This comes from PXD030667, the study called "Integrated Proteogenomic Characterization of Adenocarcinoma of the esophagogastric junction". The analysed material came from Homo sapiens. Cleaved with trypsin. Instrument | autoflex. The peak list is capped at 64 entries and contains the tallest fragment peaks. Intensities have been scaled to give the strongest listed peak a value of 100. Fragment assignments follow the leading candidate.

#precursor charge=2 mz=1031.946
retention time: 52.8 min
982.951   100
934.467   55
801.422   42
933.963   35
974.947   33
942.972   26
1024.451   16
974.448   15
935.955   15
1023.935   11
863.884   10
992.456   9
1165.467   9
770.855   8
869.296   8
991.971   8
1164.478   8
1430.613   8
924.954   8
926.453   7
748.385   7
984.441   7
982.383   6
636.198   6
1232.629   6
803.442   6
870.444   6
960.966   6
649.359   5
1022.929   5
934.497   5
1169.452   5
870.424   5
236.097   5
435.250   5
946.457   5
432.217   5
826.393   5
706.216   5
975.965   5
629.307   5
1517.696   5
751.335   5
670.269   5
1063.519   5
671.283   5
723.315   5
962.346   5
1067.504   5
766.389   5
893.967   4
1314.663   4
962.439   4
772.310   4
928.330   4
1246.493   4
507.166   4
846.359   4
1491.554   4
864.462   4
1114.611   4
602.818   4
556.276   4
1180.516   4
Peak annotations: 801.422 -> y7; 869.296 -> b7; 982.383 -> b8; 870.444 -> y8-98; 1164.478 -> b10-98; 846.359 -> b15-98(2+); 982.951 -> p-98(2+); 1022.929 -> p-18(2+)
Assignment: RGS(+79.97)MNNELLS(+79.97)PEFGPVR
Chance of being right: 90%
Modifications: phosphorylation on S3 and phosphorylation on S10
Elemental formula: C81H133N25O32P2S
Calculated mass: 2061.8744 Da
Bond coverage: 3 of 16
Source protein: Membrane-associated phosphatidylinositol transfer protein 1 (PITPNM1, O00562)
Organism: Homo sapiens
Measured neutral mass: 2061.877 Da
Order not shown by the fragments: R1-E7, L9-S10, P11-R17